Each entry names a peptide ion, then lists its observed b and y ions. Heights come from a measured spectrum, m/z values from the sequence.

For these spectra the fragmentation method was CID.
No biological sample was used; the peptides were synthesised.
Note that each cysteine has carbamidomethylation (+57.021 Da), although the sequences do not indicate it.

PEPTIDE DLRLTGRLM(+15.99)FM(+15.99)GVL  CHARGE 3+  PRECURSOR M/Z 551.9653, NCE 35
193.113 1 b3^2
229.118 2 b2
231.170 1 y2
288.192 1 y3
300.179 1 b5^2
385.219 1 b3
406.741 1 b7^2
435.227 1 y4
463.283 2 b8^2
498.303 2 b4
528.272 1 y9^2
536.800 5 b9^2
582.296 1 y5
599.351 1 b5
610.334 1 b10^2
635.338 1 y11^2
656.373 1 b6
683.852 7 b11^2
712.363 23 b12^2
713.389 7 y12^2
729.331 1 y6
761.897 100 b13^2
812.474 1 b7
842.415 2 y7
925.558 1 b8
998.516 1 y8
1055.538 1 y9

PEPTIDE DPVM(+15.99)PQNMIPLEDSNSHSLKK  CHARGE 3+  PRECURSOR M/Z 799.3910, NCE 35
275.208 1 y2
312.155 4 b3
350.211 1 y6^2
388.292 1 y3
407.233 1 y7^2
450.749 1 y8^2
459.191 11 b4
475.324 1 y4
508.262 1 y9^2
556.244 1 b5
572.783 1 y10^2
612.383 1 y5
629.325 1 y11^2
677.852 12 y12^2
684.302 2 b6
699.415 2 y6
734.394 3 y13^2
798.345 1 b7
799.914 1 y14^2
813.458 1 y7
856.935 2 y15^2
900.490 1 y8
920.965 2 y16^2
929.386 2 b8
961.425 5 b17^2
969.491 100 y17^2
1015.517 1 y9
1043.009 34 y18^2
1061.483 1 b19^2
1092.543 4 y19^2
1125.530 1 b20^2
1144.559 2 y10
1252.606 1 b11
1354.696 6 y12
1381.649 1 b12
1467.780 1 y13
1496.676 1 b13
1697.751 1 b15
1712.864 1 y15

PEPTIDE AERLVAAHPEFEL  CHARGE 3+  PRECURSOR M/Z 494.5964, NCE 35
201.087 1 b2
235.640 1 b4^2
261.145 1 y2
285.174 1 b5^2
320.692 1 b6^2
356.211 1 b7^2
357.188 1 b3
408.213 1 y3
424.741 1 b8^2
457.224 1 y8^2
470.272 1 b4
473.267 4 b9^2
537.788 1 b10^2
563.301 1 y10^2
569.341 1 b5
611.322 8 b11^2
634.308 1 y5
640.378 1 b6
641.351 1 y11^2
675.844 100 b12^2
711.415 1 b7
771.367 1 y6
842.404 1 y7
848.474 1 b8
913.441 1 y8

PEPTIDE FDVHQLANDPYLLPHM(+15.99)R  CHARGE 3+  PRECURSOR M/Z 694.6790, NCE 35
230.110 2 y3^2
250.119 1 b4^2
263.103 1 b2
278.637 10 y4^2
314.148 1 b5^2
322.154 3 y2
335.179 3 y5^2
362.171 1 b3
391.721 4 y6^2
406.208 1 b7^2
459.213 5 y3
463.230 1 b8^2
473.252 1 y7^2
499.230 5 b4
520.743 6 b9^2
521.779 50 y8^2
556.266 100 y4
569.270 6 b10^2
579.292 3 y9^2
627.289 7 b5
636.314 10 y10^2
650.801 22 b11^2
669.350 36 y5
671.832 10 y11^2
707.344 18 b12^2
728.374 12 y12^2
740.373 16 b6
763.886 14 b13^2
782.434 20 y6
792.404 11 y13^2
811.410 7 b7
812.412 3 b14^2
860.933 6 y14^2
880.941 4 b15^2
910.467 1 y15^2
925.453 5 b8
945.497 5 y7
954.459 2 b16^2
967.981 1 y16^2
1040.480 46 b9
1042.550 12 y8
1137.532 1 b10
1157.577 1 y9
1271.620 1 y10
1300.596 6 b11
1342.657 1 y11
1413.680 4 b12
1526.764 4 b13

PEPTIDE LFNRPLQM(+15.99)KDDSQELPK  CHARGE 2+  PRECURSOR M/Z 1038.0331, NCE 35
357.250 9 y3
375.203 5 b3
466.222 2 y8^2
531.304 36 b4
603.787 4 y10^2
628.357 4 b5
667.816 7 y11^2
701.383 57 y6
724.359 6 y12^2
741.441 38 b6
772.885 8 y13^2
795.391 9 b13^2
816.410 73 y7
869.499 50 b7
907.957 37 y15^2
916.454 100 b15^2
931.437 29 y8
1016.535 62 b8
1059.532 5 y9
1144.630 14 b9
1259.656 41 b10
1374.683 73 b11
1447.710 3 y12
1461.715 5 b12
1589.774 12 b13
1718.817 27 b14
1814.906 7 y15
1831.901 27 b15
1961.975 3 y16

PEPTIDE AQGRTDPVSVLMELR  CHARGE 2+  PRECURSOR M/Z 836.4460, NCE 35
257.124 1 b3
288.203 6 y2
413.214 4 b8^2
413.226 4 b4
417.246 1 y3
424.239 2 y7^2
456.730 2 b9^2
506.265 2 b10^2
514.273 1 b5
522.299 1 y9^2
548.286 2 y4
579.813 1 y10^2
628.327 2 b12^2
629.300 78 b6
630.337 17 y11^2
661.370 4 y5
708.387 5 y12^2
726.353 2 b7
749.390 5 b14^2
760.439 5 y6
825.421 6 b8
847.471 2 y7
912.453 2 b9
946.539 2 y8
1011.522 5 b10
1043.592 100 y9
1124.606 4 b11
1158.619 4 y10
1255.646 3 b12
1259.666 5 y11
1384.689 12 b13
1497.773 7 b14
1600.848 1 y14

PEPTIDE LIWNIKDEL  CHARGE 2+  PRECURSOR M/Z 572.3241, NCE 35
227.175 25 b2
261.145 1 y2
309.179 1 y5^2
376.171 2 y3
384.742 4 b6^2
413.255 7 b3
442.255 1 b7^2
459.240 24 y7^2
504.266 15 y4
506.777 100 b8^2
515.782 10 y8^2
527.298 9 b4
617.350 5 y5
640.382 11 b5
731.393 14 y6
768.477 3 b6
883.504 4 b7
917.473 70 y7
1012.546 25 b8
1030.557 1 y8